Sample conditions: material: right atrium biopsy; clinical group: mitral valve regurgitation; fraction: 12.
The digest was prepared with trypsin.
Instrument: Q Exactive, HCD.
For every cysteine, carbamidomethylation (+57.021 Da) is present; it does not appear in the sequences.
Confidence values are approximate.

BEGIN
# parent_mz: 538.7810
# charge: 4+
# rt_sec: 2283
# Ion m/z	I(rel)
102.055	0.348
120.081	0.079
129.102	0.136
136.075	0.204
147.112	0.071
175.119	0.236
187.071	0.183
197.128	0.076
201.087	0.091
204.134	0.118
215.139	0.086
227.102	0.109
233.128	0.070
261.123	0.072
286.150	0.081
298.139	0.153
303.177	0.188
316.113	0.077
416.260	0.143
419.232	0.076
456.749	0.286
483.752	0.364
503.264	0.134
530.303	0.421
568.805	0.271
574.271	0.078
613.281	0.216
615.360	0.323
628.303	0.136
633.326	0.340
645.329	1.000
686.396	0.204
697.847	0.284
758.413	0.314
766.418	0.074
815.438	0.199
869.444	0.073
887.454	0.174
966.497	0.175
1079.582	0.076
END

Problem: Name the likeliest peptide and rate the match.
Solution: KKHADSVAELGEQ[+0.9840]IDNLQR
Probability: 98%
Also possible: none close

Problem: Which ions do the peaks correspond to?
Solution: 645.329 (y5) | 530.303 (y4) | 483.752 (b9^2) | 102.055 (Imm-E) | 633.326 (b12^2) | 758.413 (y6) | 697.847 (b13^2) | 568.805 (b11^2) | 175.119 (y1) | 303.177 (y2) | 187.071 (internal AD) | 966.497 (b9) | 887.454 (y7) | 416.260 (y3) | 129.102 (b2^2) | 628.303 (y5-NH3) | 503.264 (b14^3) | 201.087 (internal AE) | 286.150 (y2-NH3) | 316.113 (internal GEQ[+0.9840]) | 1079.582 (b10) | 419.232 (b8^2) | 766.418 (b7) | 869.444 (y7-H2O)